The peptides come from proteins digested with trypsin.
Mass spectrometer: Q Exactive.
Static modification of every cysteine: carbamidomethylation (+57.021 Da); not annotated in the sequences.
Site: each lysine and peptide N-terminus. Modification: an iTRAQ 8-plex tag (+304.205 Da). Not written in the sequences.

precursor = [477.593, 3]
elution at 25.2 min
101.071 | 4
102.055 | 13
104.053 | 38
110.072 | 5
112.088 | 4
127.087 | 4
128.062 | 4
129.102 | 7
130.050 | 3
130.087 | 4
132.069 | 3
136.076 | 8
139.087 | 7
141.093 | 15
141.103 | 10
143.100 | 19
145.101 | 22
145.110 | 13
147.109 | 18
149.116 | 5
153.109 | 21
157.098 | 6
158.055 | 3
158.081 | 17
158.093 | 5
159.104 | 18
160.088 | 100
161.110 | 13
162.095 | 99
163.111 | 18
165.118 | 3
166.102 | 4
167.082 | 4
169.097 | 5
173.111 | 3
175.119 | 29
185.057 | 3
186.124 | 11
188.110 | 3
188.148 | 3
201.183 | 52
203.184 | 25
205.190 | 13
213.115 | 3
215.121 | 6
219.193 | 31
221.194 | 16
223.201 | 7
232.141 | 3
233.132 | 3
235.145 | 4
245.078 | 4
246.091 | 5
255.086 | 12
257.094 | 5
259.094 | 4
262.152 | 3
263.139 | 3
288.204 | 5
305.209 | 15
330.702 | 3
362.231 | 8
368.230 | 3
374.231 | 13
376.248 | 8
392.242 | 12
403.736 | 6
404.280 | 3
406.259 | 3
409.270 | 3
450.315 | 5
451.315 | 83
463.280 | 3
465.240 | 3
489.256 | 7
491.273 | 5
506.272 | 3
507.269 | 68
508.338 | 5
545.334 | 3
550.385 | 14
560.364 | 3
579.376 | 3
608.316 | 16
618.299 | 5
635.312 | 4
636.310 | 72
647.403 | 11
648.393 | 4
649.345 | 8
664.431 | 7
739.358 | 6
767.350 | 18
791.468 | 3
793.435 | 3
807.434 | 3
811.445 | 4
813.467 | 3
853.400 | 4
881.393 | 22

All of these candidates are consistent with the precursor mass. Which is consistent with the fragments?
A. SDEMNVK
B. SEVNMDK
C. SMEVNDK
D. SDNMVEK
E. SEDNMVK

A
b and y ions matched to peaks: 8 for A, 2 for B, 2 for C, 3 for D and 5 for E.

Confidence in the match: 0.99
Annotated peaks: 451.32 (y_1+), 636.31 (b_3+), 507.27 (b_2+), 104.05 (immonium M), 881.39 (b_5+), 767.35 (b_4+), 608.32 (a_3+), 305.21 (cleaved tag), 550.39 (y_2+), 102.06 (immonium E), 392.24 (b_1+), 647.40 (y_3-NH3+), 489.26 (b_2-H2O+), 664.43 (y_3+), 739.36 (a_4+), 618.30 (b_3-H2O+), 853.40 (a_5+)